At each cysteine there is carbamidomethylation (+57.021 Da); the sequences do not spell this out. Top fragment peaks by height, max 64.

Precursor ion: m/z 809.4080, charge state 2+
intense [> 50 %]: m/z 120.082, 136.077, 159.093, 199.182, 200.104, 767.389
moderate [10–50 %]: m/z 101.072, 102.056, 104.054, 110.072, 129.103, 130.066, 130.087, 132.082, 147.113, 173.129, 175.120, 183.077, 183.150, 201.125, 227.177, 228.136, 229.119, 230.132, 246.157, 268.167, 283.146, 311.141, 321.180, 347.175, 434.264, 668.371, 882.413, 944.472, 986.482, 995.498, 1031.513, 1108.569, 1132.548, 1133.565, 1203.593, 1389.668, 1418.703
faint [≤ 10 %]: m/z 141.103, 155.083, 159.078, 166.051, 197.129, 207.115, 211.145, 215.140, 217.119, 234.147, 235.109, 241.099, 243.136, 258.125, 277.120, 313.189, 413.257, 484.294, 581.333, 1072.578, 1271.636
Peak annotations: 175.120 = y1 +R, 767.389 = y6, 882.413 = y7 +D, 995.498 = y8 +L, 1108.569 = y9 +L, 1271.636 = y10 +Y, 1418.703 = y11 +F, 200.104 = b2 +AQ, 347.175 = b3 +F, 183.077 = b2-17, 101.072 = imm(Q), 120.082 = imm(F), 136.077 = imm(Y)
Peptide candidates:
* AQFYLLDPFSNFR [firm, 99%]
Molecular formula: C78H108N18O20
Monoisotopic mass: 1616.7987 Da
Precursor mass error: +1.7 ppm
Share of listed intensity explained: 36%
Organism: Candida albicans
Precursor neutral mass: 1616.801 Da
Cleavage: one end was not made by the enzyme
Order taken from the database: A1-Q2, P8-F12

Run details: The biological source of the sample is Candida albicans. Experimental condition: material: isolated mitochondria; extract: FASP trypsin digest. Digested with trypsin. Peptides were fragmented with HCD and the spectra were recorded on LTQ Orbitrap Elite.